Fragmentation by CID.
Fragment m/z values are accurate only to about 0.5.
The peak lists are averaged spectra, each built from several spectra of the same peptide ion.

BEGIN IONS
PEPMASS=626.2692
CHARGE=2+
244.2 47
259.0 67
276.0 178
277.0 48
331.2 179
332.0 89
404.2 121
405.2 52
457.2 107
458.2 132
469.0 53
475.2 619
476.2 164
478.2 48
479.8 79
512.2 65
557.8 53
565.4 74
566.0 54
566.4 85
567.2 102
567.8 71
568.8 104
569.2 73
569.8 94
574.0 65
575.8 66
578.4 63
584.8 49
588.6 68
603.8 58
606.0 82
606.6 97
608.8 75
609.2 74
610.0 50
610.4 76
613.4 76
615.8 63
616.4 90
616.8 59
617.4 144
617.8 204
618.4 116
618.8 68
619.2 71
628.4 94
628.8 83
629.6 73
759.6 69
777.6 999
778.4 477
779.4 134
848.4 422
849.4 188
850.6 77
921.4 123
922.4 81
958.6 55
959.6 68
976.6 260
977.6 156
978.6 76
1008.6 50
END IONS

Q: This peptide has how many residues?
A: Peptide length = 11 residues.

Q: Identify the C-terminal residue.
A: It is lysine (K).

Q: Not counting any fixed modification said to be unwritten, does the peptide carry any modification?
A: Yes. To report: carbamidomethylation on C2.

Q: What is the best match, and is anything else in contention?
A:
1. DC(+57.02)QAPDSFSPK 99%

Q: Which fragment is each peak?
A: 244.2 (y2), 276.0 (b2), 331.2 (y3), 404.2 (b3), 457.2 (b4-18), 458.2 (b4-17), 475.2 (b4), 476.2 (b4+i), 478.2 (y4), 565.4 (y5), 568.8 (y10^2), 617.4 (precursor-18^2), 777.6 (y7), 778.4 (y7+i), 848.4 (y8), 849.4 (y8+i), 921.4 (b8), 922.4 (b8+i), 958.6 (y9-18), 976.6 (y9), 977.6 (y9+i), 1008.6 (b9)

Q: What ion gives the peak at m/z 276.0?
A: At m/z 276.0: b2, corresponding to the first 2 residues (DC), charge 1+.